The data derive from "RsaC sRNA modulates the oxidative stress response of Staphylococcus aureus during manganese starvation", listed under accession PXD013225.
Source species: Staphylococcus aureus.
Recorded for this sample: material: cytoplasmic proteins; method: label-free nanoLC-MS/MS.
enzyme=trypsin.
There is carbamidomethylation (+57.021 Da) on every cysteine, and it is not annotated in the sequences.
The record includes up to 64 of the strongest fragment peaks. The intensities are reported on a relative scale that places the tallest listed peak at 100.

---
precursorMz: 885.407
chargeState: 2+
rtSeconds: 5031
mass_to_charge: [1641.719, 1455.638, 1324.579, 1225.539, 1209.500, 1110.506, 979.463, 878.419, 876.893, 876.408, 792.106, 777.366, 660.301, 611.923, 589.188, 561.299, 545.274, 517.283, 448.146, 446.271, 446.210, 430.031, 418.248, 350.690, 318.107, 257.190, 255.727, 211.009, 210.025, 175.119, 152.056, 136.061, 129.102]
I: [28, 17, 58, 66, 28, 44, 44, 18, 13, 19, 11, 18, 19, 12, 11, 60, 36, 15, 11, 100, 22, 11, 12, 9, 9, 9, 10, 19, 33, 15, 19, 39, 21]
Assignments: y1 at 175.119, y4 at 446.271, y5 at 561.299, y7 at 777.366, y8 at 878.419, y9 at 979.463, y10 at 1110.506, y11 at 1225.539, y13 at 1455.638, y15 at 1641.719, b4 at 446.210, b5 at 545.274, b6 at 660.301, b11 at 1209.500, precursor-H2O²⁺ at 876.408, precursor-NH3²⁺ at 876.893
Putative IDs:
1. KGEMVDMTTTDN[+0.9840]GLTR: 0.99
Monoisotopic mass: 1768.7972 Da; Backbone bonds with an ion: 11 of 15; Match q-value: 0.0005; Measured neutral mass: 1768.799 Da; Order not shown by the fragments: G2-E3, T10-D11, G13-T15